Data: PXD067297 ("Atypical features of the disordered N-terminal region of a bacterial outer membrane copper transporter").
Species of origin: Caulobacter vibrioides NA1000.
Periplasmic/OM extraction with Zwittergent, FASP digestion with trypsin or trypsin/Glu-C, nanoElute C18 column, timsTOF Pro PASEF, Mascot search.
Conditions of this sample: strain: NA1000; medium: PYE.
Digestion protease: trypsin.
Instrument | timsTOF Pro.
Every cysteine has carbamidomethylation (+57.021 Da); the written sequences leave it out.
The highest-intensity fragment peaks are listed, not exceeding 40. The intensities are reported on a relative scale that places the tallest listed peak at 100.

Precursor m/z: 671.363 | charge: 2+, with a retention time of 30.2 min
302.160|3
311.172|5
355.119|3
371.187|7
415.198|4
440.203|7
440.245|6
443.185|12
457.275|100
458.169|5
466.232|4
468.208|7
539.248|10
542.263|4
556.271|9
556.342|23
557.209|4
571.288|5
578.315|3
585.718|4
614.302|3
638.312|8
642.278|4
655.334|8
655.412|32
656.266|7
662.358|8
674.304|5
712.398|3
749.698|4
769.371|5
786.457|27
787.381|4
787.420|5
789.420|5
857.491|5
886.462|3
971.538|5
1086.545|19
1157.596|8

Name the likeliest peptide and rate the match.
LAADNAMVVPVNK (confidence 99%)

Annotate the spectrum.
int PVN 311.172 | b4 371.187 | y4-NH3 440.245 | y4 457.275 | b5-NH3 468.208 | b6-NH3 539.248 | b6 556.271 | y5 556.342 | y6 655.412 | p-H2O(2+) 662.358 | y7 786.457 | y8 857.491 | y9 971.538 | y10 1086.545 | y11 1157.596

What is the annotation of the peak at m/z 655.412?
The peak at m/z 655.412 belongs to y6, i.e. the last 6 residues (VVPVNK), charge 1+.

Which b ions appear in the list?
b4 and b6.

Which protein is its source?
Cytochrome c oxidase subunit 2 (coxB, A0A0H3CF54), residues 178 to 190.

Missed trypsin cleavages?
There are none.